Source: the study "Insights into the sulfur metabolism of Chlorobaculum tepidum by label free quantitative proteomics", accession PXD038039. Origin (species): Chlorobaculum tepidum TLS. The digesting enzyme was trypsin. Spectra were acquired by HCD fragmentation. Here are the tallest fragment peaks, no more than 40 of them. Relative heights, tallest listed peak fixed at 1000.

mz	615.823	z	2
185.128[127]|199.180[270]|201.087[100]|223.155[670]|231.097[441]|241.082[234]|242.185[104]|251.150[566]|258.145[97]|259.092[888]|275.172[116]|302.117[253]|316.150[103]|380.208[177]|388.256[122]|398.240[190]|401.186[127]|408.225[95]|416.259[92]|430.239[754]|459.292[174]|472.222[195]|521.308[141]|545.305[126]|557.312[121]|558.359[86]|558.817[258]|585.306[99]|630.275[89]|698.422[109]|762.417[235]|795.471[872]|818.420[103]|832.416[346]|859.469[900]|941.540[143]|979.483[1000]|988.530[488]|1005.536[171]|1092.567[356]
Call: EELPGM(ox)VALQK
Conf.: 99%
Close rivals: nothing close
Calculated mass: 1229.6326 Da
Explained intensity: 51%
Cleavages seen: 7 of 10
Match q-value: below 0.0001
Protein: Thiol:disulfide interchange protein, thioredoxin family (CT1023, Q8KDM3)
Peaks accounted for: y2 275.17, y3 388.26, y4 459.29, y5 558.36, y7 762.42, y8 859.47, y8^2 430.24, b2 259.09, y2-NH3 258.15, y7-CH4SO 698.42, y8-CH4SO 795.47, y8-CH4SO^2 398.24, b2-H2O 241.08, a2 231.10, internal PGM(ox) 302.12, internal PGM(ox)V 401.19, internal PGM(ox)VA 472.22, internal PGM(ox)VAL 585.31